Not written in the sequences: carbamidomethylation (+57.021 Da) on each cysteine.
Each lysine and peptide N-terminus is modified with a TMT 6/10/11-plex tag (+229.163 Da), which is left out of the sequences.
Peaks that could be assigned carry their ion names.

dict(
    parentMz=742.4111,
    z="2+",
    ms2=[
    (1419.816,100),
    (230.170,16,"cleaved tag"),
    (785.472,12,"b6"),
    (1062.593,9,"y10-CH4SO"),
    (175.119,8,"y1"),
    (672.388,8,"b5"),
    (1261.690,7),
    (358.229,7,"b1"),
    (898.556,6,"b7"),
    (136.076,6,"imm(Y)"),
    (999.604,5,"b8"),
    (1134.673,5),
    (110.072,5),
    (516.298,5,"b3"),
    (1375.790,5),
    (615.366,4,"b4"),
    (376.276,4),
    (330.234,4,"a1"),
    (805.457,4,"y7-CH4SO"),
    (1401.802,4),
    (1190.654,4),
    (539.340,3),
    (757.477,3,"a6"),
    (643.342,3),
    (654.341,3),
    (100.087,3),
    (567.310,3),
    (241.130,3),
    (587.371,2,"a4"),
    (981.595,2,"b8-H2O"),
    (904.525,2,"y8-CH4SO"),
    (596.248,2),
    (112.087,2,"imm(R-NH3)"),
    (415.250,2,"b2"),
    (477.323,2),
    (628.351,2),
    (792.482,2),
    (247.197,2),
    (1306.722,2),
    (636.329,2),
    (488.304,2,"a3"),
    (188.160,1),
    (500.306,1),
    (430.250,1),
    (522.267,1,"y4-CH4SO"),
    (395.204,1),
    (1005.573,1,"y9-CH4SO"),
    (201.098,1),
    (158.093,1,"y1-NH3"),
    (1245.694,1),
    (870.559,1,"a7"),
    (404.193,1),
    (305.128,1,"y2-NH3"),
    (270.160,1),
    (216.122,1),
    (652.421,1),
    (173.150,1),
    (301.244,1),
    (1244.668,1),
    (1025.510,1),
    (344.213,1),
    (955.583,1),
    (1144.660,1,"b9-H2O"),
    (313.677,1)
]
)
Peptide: QGTVGLITYM[Oxidation]R (near certain)
Modifications: oxidation on M10
Molecular formula: C62[13C]4H111N16[15N]O19S
Precursor mass error: +0.6 ppm
Matched intensity: 39%
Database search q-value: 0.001
Source protein: DNA topoisomerase I (CV021_01050, A0A7Z1N9A7)
Measured neutral mass: 1482.808 Da
Order not shown by the fragments: Y9-M10

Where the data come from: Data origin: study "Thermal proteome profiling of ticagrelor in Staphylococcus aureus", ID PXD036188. Source organism: Staphylococcus aureus. Sample details: tmt mix: ticagrelor doses and temperatures (2D thermal proteome profiling). The digestion used trypsin. Measured on Q Exactive.